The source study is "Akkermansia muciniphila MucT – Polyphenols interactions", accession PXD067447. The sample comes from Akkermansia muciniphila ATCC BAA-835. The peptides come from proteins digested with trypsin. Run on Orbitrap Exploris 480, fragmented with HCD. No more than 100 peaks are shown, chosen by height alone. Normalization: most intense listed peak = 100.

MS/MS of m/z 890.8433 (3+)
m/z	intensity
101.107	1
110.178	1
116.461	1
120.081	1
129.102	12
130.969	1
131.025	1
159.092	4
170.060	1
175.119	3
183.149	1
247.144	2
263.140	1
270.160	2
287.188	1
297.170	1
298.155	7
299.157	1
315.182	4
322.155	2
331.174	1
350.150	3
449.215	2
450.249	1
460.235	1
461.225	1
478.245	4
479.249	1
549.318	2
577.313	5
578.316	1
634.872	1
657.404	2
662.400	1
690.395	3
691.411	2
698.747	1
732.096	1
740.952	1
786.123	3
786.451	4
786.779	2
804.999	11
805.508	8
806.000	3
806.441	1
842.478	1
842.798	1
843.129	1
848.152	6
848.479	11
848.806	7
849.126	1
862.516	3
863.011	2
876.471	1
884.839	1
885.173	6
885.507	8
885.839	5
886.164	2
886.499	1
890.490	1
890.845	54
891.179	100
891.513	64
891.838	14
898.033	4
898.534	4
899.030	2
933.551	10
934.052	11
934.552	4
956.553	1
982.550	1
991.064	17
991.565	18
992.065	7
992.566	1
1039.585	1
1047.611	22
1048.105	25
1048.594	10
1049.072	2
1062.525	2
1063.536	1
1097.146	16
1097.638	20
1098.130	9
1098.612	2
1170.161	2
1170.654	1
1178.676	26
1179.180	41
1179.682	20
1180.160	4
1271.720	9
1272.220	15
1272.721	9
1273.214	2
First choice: KWYVIDAADKVLGRVAVEAANILR (99%)
PTMs: none
Molecular formula: C122H200N34O33
Explained intensity: 83%
Cleavages seen: 15 of 23
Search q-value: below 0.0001
Protein match: Large ribosomal subunit protein uL13 (rplM, B2URH4)
Organism: Akkermansia muciniphila
Measured neutral mass: 2669.508 Da
Annotated peaks:
* 891.179 = parent^3+ M+1
* 891.513 = parent^3+ M+2
* 890.845 = parent^3+
* 1179.180 = y22^2+ M+1
* 1178.676 = y22^2+
* 1048.105 = y20^2+ M+1
* 1047.611 = y20^2+
* 1179.682 = y22^2+ M+2
* 1097.638 = y21^2+ M+1
* 991.565 = y19^2+ M+1
* 991.064 = y19^2+
* 1097.146 = y21^2+
* 1272.220 = y23^2+ M+1
* 934.052 = y18^2+ M+1
* 804.999 = y15^2+
* 933.551 = y18^2+
* 1271.720 = y23^2+
* 1272.721 = y23^2+ M+2
* 885.507 = parent-17^3+ M+1
* 992.065 = y19^2+ M+2
* 298.155 = b2-17
* 885.173 = parent-17^3+
* 577.313 = b4
* 885.839 = parent-17^3+ M+2
* 315.182 = b2
* 898.033 = y17^2+
* 478.245 = b3
* 159.092 = imm W
* 898.534 = y17^2+ M+1
* 934.552 = y18^2+ M+2
* 350.150 = WY internal
* 690.395 = b5
* 175.119 = y1
* 862.516 = y16^2+
* 549.318 = a4
* 449.215 = WYV internal
* 691.411 = y13^2+
* 322.155 = WY-28 internal
* 1273.214 = y23^2+ M+3
* 657.404 = y6
* 863.011 = y16^2+ M+1
* 1062.525 = b9
* 1170.161 = y22-17^2+
* 899.030 = y17^2+ M+2
* 662.400 = a5
* 992.566 = y19^2+ M+3
* 578.316 = b4 M+1
* 1170.654 = y22-17^2+ M+1
* 884.839 = parent-18^3+
* 101.107 = a1
* 876.471 = b7
* 450.249 = a3
* 479.249 = b3 M+1
* 1063.536 = b9 M+1
* 740.952 = y14^2+
* 461.225 = b3-17
* 982.550 = y19-17^2+
* 299.157 = b2-17 M+1
* 956.553 = y9
* 297.170 = b2-18
* 460.235 = b3-18
* 287.188 = a2
* 263.140 = YV internal
* 634.872 = y12^2+